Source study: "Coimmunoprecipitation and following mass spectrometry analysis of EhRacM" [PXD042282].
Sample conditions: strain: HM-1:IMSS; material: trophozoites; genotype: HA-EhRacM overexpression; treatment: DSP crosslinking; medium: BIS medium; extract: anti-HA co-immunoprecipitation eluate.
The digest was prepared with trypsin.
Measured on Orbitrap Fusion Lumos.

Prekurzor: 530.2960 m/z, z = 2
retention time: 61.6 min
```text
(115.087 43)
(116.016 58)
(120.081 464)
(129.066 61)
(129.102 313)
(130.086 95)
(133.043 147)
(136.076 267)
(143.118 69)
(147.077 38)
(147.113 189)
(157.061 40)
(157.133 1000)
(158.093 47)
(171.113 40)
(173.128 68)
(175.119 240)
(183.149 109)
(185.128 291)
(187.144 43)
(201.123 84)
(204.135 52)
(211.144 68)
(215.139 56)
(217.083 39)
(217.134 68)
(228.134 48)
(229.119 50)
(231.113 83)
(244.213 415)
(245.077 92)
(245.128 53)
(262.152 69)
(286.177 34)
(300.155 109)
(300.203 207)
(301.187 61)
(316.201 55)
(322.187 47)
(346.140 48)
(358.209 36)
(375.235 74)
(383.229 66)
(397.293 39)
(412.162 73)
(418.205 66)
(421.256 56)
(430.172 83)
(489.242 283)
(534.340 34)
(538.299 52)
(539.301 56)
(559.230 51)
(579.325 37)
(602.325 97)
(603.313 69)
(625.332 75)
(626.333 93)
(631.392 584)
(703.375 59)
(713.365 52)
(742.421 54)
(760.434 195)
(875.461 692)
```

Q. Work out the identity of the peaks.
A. 175.119 is y1 +R; 322.187 is y2 +F; 421.256 is y3 +V; 534.340 is y4 +I; 631.392 is y5 +P; 316.201 is y5++; 760.434 is y6 +E; 875.461 is y7 +D; 185.128 is b2 +AI; 300.155 is b3 +D; 158.093 is y1-NH3; 742.421 is y6-H2O; 157.133 is a2; 183.149 is PI-CO internal; 201.123 is ID-CO internal; 211.144 is PI internal; 217.083 is DE-CO internal; 229.119 is ID internal; 245.077 is DE internal; 120.081 is imm F

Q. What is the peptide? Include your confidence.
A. AIDEPIVFR (99%)

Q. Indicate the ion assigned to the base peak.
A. The signal at m/z 157.133 corresponds to a2, namely the first 2 residues (AI), charge 1+, minus CO.

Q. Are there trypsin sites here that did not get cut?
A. No.

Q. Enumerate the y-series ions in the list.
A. y1, y2, y3, y4, y5, y6 and y7.